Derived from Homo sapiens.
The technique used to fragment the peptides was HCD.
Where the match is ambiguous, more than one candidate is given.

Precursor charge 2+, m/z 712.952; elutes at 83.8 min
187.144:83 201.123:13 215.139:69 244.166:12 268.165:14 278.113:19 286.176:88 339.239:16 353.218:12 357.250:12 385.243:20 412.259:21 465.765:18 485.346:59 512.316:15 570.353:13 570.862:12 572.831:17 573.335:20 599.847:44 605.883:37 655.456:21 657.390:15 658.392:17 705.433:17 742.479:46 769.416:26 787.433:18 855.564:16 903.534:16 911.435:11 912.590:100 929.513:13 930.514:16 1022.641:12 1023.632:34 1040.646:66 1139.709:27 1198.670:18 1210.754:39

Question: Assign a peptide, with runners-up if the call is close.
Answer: TLAVQGISGLPLKK 99%

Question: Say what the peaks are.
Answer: y4+ = 485.35; y6+ = 655.46; y7+ = 742.48; y8+ = 855.56; y9+ = 912.59; y10+ = 1040.65; y11+ = 1139.71; y11++ = 570.35; y12+ = 1210.75; y12++ = 605.88; b2+ = 215.14; b3+ = 286.18; b4+ = 385.24; y10-H2O+ = 1022.64; y10-NH3+ = 1023.63; y10-NH3++ = 512.32; b3-H2O+ = 268.17; a2+ = 187.14; a4+ = 357.25; int. IS = 201.12; int. PLK = 339.24

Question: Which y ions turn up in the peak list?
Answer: y4, y6, y7, y8, y9, y10, y11 and y12.

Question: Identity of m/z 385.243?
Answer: The ion b4+ gives the peak at m/z 385.243; it corresponds to the first 4 residues (TLAV), charge 1+.